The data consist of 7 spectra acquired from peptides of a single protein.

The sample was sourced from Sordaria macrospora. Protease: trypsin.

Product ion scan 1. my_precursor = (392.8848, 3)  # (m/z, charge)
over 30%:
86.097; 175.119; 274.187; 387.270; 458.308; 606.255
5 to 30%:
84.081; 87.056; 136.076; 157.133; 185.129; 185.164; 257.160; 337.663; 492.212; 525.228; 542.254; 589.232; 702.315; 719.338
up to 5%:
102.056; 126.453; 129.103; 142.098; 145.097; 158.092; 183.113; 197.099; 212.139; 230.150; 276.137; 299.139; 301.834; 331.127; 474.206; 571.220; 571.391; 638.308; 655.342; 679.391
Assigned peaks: 84.081 (immonium K-17), 86.097 (immonium L/I), 87.056 (immonium N), 102.056 (immonium E), 157.133 (int(LA-28)), 158.092 (y1-17), 175.119 (y1), 185.129 (int(LA)), 212.139 (b2-64), 257.160 (y2-17), 274.187 (y2), 276.137 (b2), 331.127 (int(SEN)), 387.270 (y3), 458.308 (y4), 474.206 (b4-18), 492.212 (b4), 542.254 (b5-64), 571.391 (y5), 589.232 (b5-17), 606.255 (b5), 655.342 (b6-64), 702.315 (b6-17), 719.338 (b6)
Top hit: KM[Oxidation]SENLAIVR
Probability correct: 99%

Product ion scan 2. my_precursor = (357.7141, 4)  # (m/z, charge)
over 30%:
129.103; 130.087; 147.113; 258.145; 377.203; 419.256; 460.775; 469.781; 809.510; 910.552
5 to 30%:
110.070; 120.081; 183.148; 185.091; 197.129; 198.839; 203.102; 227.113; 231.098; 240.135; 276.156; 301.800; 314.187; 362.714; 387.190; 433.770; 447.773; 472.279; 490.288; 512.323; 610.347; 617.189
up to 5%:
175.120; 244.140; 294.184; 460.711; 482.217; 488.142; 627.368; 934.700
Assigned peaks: 129.103 (y1-18), 130.087 (y1-17), 147.113 (y1), 203.102 (int(TE-28)), 227.113 (b2-17), 231.098 (int(TE)), 244.140 (b2), 258.145 (y2-18), 276.156 (y2), 314.187 (b5^2), 362.714 (b6^2), 377.203 (y3), 419.256 (b7^2), 460.775 (b8-18^2), 469.781 (b8^2), 472.279 (y4-18), 490.288 (y4), 610.347 (b5-17), 627.368 (b5)
Top hit: SRLNRPLTLTEK
Probability correct: 99%

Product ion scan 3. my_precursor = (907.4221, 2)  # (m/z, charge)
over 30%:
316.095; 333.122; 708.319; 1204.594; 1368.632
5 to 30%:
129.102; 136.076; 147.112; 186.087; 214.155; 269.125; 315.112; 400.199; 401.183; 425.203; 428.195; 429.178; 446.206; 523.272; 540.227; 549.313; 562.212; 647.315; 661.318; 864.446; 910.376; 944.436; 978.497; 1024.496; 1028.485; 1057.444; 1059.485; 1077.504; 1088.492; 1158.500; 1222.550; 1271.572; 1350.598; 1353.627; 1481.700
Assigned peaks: 129.102 (y1-18), 136.076 (immonium Y), 147.112 (y1), 186.087 (b2), 269.125 (b3-64), 315.112 (b3-18), 316.095 (b3-17), 333.122 (b3), 425.203 (y3), 428.195 (b4-18), 429.178 (b4-17), 446.206 (b4), 540.227 (y4), 562.212 (int(PADYD)), 661.318 (int(PLTFSD)), 708.319 (y6), 910.376 (y8), 1057.444 (y9), 1088.492 (b10-18), 1158.500 (y10), 1271.572 (y11), 1368.632 (y12), 1481.700 (y13)
Top hit: QGM[Oxidation]LPLTFSDPADYDK
Probability correct: 99%

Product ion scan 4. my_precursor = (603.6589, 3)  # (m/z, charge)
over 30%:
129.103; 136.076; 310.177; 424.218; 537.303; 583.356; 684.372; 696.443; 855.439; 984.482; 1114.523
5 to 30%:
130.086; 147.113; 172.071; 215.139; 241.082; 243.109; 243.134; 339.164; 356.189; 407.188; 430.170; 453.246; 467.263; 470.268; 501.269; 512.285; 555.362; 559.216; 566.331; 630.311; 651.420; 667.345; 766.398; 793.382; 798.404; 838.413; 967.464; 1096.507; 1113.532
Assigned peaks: 129.103 (y1-18), 130.086 (y1-17), 136.076 (immonium Y), 147.113 (y1), 172.071 (int(GN)), 215.139 (int(LE-28)), 243.109 (int(QN)), 243.134 (int(LE)), 310.177 (y2), 407.188 (y3-17), 424.218 (y3), 453.246 (b4-17), 470.268 (b4), 537.303 (y4), 555.362 (a5), 566.331 (b5-17), 583.356 (b5), 667.345 (y5-17), 684.372 (y5), 696.443 (b6), 798.404 (y6), 838.413 (y7-17), 855.439 (y7), 967.464 (y8-17), 984.482 (y8), 1096.507 (y9-17), 1113.532 (y9)
Top hit: VKQNLLEEGNFINYK
Probability correct: 99%

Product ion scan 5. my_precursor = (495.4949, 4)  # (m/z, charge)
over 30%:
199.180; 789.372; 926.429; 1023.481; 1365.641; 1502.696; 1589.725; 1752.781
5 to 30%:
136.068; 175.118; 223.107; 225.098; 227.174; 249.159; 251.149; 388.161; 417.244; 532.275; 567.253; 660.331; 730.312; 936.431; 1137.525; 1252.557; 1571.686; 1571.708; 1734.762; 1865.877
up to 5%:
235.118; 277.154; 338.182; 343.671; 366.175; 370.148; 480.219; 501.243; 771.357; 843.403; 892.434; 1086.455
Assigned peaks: 175.118 (y1), 199.180 (a2), 225.098 (int(SH)), 227.174 (b2), 235.118 (int(PH)), 249.159 (int(LY-28)), 251.149 (int(HL)), 277.154 (int(LY)), 338.182 (int(SHL)), 366.175 (int(HLD)), 370.148 (int(YSH-18)), 388.161 (int(YSH)), 417.244 (y3), 480.219 (int(HLDN)), 501.243 (int(LYSH)), 532.275 (y4), 660.331 (y5), 771.357 (y6-18), 789.372 (y6), 926.429 (y7), 1023.481 (y8), 1137.525 (y9), 1252.557 (y10), 1365.641 (y11), 1502.696 (y12), 1571.708 (y13-18), 1589.725 (y13), 1734.762 (y14-18), 1752.781 (y14), 1865.877 (y15)
Top hit: ILYSHLDNPHEQDIER
Probability correct: 99%

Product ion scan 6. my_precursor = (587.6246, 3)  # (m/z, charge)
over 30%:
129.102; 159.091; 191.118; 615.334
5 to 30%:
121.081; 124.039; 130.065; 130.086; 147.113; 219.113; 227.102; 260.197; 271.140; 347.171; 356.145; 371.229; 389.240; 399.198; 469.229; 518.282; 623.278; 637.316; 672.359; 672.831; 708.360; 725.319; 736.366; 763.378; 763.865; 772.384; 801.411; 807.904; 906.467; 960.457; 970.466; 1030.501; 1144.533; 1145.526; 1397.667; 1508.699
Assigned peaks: 129.102 (y1-18), 130.086 (y1-17), 147.113 (y1), 159.091 (immonium W), 191.118 (a2), 219.113 (b2), 227.102 (int(PE)), 260.197 (y2), 271.140 (int(AQA)), 347.171 (b3), 356.145 (int(PEE)), 371.229 (y3-18), 389.240 (y3), 469.229 (int(PEEL)), 518.282 (y4), 615.334 (y5), 801.411 (y6), 960.457 (b9), 1144.533 (y9), 1397.667 (y12-17)
Top hit: FAQAAKDNNWPEELK
Probability correct: 99%

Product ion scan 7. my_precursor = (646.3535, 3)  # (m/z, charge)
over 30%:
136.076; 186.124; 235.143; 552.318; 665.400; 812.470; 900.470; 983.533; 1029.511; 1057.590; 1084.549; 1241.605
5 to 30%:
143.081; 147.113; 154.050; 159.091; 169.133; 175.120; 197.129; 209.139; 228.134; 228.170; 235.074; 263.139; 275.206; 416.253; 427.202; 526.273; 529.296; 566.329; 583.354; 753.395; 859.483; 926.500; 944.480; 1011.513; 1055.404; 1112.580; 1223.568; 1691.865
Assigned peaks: 136.076 (immonium Y), 147.113 (y1), 228.170 (b2), 275.206 (y2), 552.318 (y4), 566.329 (b5-17), 583.354 (b5), 665.400 (y5), 812.470 (y6), 926.500 (y7), 983.533 (y8), 1112.580 (y9), 1241.605 (y10), 1691.865 (y14-18)
Top hit: VKQNLLEEGNFINYKK
Probability correct: 99%

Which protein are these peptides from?
Aconitate hydratase, mitochondrial (SMACR_03518, A0A8S9A201).

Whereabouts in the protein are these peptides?
VKQNLLEEGNFINYK (36-50), VKQNLLEEGNFINYKK (36-51), KMSENLAIVR (51-60), SRLNRPLTLTEK (61-72), ILYSHLDNPHEQDIER (73-88), FAQAAKDNNWPEELK (368-382), QGMLPLTFSDPADYDK (669-684).

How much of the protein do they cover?
The protein has 747 residues and they cover 84 of them (11%).